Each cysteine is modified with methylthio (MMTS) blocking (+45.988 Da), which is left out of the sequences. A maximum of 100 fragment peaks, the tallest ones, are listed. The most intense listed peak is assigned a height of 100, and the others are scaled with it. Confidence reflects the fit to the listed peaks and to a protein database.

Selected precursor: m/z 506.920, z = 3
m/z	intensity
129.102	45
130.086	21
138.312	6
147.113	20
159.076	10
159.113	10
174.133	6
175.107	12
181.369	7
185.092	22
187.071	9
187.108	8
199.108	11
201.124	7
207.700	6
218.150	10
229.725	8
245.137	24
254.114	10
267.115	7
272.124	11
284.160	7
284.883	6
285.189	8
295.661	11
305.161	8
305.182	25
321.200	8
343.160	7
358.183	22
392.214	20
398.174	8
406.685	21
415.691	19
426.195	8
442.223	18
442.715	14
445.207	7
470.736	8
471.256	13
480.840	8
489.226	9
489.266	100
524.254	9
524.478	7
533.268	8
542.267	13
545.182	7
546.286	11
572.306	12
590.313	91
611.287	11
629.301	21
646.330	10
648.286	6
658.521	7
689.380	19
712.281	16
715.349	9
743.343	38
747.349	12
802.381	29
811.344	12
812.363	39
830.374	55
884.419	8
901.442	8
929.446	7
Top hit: SNRPSSNSVTPSSAK (confident, 99%)
Modified residues: none
Chemical formula: C60H103N21O25
Theoretical neutral mass: 1517.7434 Da
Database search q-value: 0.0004
Precursor neutral mass: 1517.738 Da
Residues the ladder does not order: S1-R3, P4-S5
Labelled peaks:
y1: 147.11
y2: 218.15
y3: 305.18
y4: 392.21
y5: 489.27
y5 2+: 245.14
y6: 590.31
y6 2+: 295.66
y7: 689.38
b3: 358.18
b5: 542.27
b6: 629.30
b7: 743.34
b8: 830.37
b8 2+: 415.69
b9: 929.45
y1-H2O: 129.10
y1-NH3: 130.09
y2-NH3: 201.12
y5-H2O: 471.26
y6-H2O: 572.31
b5-H2O: 524.25
b6-H2O: 611.29
b8-H2O: 812.36
b8-H2O 2+: 406.69
a7: 715.35
a8: 802.38
a9: 901.44
SA internal: 159.08
SV-CO internal: 159.11
PS internal: 185.09
SV internal: 187.11
TP internal: 199.11
PSS-H2O internal: 254.11
PSS internal: 272.12
PSSA internal: 343.16

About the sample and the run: The sample originates from Marchantia polymorpha. enzyme=trypsin. The fragmentation method was HCD, and the measurements were made on Orbitrap Exploris 480.